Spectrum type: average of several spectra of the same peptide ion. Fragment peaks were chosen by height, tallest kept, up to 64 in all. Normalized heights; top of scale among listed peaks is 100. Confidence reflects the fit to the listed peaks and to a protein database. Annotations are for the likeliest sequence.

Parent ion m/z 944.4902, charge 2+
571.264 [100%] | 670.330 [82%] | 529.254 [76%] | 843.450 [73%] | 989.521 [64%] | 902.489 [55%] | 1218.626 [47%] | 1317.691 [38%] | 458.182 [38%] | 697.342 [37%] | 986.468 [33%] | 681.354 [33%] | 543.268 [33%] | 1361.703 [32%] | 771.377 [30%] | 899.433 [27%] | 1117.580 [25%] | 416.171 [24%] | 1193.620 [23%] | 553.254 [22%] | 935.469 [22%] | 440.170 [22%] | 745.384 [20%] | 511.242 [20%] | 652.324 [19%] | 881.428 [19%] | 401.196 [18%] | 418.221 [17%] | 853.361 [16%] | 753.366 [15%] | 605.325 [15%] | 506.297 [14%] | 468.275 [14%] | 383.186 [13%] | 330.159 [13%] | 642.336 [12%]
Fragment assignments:
605.325  y5+
902.489  y8+
989.521  y9+
1117.580  y10+
1218.626  y11+
1317.691  y12+
843.450  y16++
458.182  b5+
571.264  b6+
670.330  b7+
771.377  b8+
899.433  b9+
986.468  b10+
440.170  b5-H2O+
553.254  b6-H2O+
652.324  b7-H2O+
753.366  b8-H2O+
881.428  b9-H2O+
543.268  a6+
642.336  a7+
935.469  precursor-H2O++
468.275  int PTGIV
Candidate sequences:
* DSPTGIVTQSPSIMDLVK [90%]
PTMs: none | Chemical formula: C81H138N20O29S | Calculated monoisotopic mass: 1886.9659 Da | Matched intensity: 69% | Cleavages seen: 8 of 17

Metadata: The sample originates from Zea mays. Tandem mass spectra were obtained by CID.